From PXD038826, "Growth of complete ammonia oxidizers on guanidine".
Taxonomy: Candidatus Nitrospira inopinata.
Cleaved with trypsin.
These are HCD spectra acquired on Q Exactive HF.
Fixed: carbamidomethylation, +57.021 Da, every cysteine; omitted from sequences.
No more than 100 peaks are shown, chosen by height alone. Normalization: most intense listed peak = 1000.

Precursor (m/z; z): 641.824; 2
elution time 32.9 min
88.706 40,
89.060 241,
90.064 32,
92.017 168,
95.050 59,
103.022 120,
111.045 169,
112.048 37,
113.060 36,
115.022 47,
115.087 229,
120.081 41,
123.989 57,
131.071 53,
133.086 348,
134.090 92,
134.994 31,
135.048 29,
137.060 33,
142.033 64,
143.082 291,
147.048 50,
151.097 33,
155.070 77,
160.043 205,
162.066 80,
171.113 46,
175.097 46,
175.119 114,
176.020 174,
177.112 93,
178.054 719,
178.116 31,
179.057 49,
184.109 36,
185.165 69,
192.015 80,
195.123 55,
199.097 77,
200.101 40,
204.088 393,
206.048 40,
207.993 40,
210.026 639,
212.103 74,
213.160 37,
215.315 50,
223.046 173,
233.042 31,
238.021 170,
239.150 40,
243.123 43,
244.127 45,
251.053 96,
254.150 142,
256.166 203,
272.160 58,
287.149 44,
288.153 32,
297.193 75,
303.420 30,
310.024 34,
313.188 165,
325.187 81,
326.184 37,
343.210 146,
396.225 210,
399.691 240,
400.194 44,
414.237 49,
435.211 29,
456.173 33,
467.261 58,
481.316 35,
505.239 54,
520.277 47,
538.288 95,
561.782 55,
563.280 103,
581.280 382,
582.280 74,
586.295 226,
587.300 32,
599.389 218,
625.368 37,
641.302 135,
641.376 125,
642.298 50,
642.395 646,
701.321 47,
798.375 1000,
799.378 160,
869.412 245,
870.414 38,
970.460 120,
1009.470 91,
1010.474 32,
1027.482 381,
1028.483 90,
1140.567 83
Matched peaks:
y1 175.12
y3 343.21
y5 586.30
y6 701.32
y7 798.38
y7²⁺ 399.69
y8 869.41
y8²⁺ 435.21
y9 970.46
y10 1027.48
y11 1140.57
b1 143.08
b2 256.17
b3 313.19
b4 414.24
y3-NH3 326.18
y10-H2O 1009.47
y10-H2O²⁺ 505.24
y11-H2O²⁺ 561.78
b4-H2O 396.23
b5-H2O 467.26
a1 115.09
internal IGT-H2O 254.15
internal IGT 272.16
internal PDNE 456.17
y7²⁺ M+1 400.19
y5 M+1 587.30
y7 M+1 799.38
y8 M+1 870.41
y10-H2O M+1 1010.47
y10 M+1 1028.48
Match: [Carbamyl]-VIGTAPDNEPAR - good
Modifications: carbamylation on the N-terminus
Elemental formula: C53H87N17O20
Monoisotopic mass: 1281.6313 Da
Matched intensity: 38%
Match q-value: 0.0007
Measured neutral mass: 1281.633 Da
Stretches of unproven order: N8-E9, P10-A11